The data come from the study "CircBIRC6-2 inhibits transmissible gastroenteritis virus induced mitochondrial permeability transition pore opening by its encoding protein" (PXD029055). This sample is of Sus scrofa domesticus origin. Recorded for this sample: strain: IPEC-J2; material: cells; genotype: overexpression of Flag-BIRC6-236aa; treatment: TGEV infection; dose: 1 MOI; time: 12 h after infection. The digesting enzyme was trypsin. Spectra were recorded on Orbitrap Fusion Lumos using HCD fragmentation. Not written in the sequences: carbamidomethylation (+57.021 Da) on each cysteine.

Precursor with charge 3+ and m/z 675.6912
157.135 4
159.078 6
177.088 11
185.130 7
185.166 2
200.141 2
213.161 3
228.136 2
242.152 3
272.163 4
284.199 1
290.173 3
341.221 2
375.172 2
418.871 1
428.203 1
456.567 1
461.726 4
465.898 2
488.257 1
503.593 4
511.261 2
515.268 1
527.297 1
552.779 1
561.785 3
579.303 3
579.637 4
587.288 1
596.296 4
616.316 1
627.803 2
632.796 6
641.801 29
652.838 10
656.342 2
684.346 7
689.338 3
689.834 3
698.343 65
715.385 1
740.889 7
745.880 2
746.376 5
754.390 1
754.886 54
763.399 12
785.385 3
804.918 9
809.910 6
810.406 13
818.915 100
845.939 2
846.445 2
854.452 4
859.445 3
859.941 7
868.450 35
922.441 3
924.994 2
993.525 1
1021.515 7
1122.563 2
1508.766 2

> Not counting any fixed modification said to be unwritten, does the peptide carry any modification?
No modification to report.

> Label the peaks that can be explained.
177.09: y2 +AS
290.17: y3 +L
527.30: b4
656.34: b5 +E
785.39: b6 +E
922.44: b7 +H
461.73: b7(2+)
1021.52: b8 +V
511.26: b8(2+)
1122.56: b9 +T
561.79: b9(2+)
641.80: b10(2+) +C
698.34: b11(2+) +L
1508.77: b12 +L
754.89: b12(2+)
818.92: b13(2+) +Q
868.45: b14(2+) +V
924.99: b15(2+) +L
159.08: y2-18
272.16: y3-18
740.89: y13-18(2+)
552.78: b9-18(2+)
632.80: b10-18(2+)
689.34: b11-18(2+)
689.83: b11-17(2+)
745.88: b12-18(2+)
746.38: b12-17(2+)
809.91: b13-18(2+)
810.41: b13-17(2+)
859.45: b14-18(2+)
859.94: b14-17(2+)
993.53: a8
157.14: int(LA-28)
185.13: int(LA)
185.17: int(VL-28)
200.14: int(QV-28)
213.16: int(VL)
228.14: int(QV)
242.15: int(LQ)
284.20: int(VLA)
341.22: int(LQV)
375.17: int(TCL)
488.26: int(TCLL)
515.27: int(CLLQ)

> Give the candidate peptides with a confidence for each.
QRLEEEHVTCLLQVLAS (99%)

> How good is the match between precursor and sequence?
The error is +7.7 ppm, given a calculated m/z of 675.6860.

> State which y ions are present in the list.
y2 and y3.